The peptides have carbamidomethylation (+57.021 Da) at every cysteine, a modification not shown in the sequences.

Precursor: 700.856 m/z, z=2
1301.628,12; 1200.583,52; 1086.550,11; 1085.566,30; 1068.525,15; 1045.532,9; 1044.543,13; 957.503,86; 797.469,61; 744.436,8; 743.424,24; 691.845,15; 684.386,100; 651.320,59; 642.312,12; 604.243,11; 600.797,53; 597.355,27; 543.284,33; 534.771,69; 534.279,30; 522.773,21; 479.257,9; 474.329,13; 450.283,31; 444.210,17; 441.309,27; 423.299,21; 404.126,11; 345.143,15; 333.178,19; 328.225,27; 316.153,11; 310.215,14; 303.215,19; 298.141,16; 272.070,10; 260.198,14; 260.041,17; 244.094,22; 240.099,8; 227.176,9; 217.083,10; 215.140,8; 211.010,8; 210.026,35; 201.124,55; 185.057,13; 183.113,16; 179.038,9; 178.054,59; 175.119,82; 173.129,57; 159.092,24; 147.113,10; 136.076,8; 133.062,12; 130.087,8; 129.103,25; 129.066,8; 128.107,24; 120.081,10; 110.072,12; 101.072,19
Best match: VTDQCLSFFKR
Confidence in the match: secure
Other possibilities: none
Chemical formula: C62H97N17O18S
Cleavages seen: 10 of 10
Protein: Lysine-specific demethylase 2B (KDM2B, Q8NHM5)
Location: 1281-1291
Measured neutral mass: 1399.697 Da
Peak labels:
mz,ion
684.386,y5
957.503,y7
175.119,y1
534.771,y8-NH3(2+)
797.469,y6
651.320,y10(2+)
173.129,a2
201.124,b2
600.797,y9(2+)
1200.583,y9
543.284,y8(2+)
450.283,y3
534.279,y8-H2O(2+)
1085.566,y8
597.355,y4
244.094,int(DQ)
303.215,y2
101.072,immonium Q
444.210,b4
183.113,b2-H2O
298.141,b3-H2O
691.845,precursor-H2O(2+)
345.143,int(TDQ)
1068.525,y8-NH3
642.312,y10-H2O(2+)
1301.628,y10
404.126,int(DQC)
316.153,b3
604.243,b5
120.081,immonium F
217.083,int(TD)
479.257,y7(2+)

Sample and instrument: The sample comes from Homo sapiens. Digested with trypsin. The spectra were recorded with HCD fragmentation.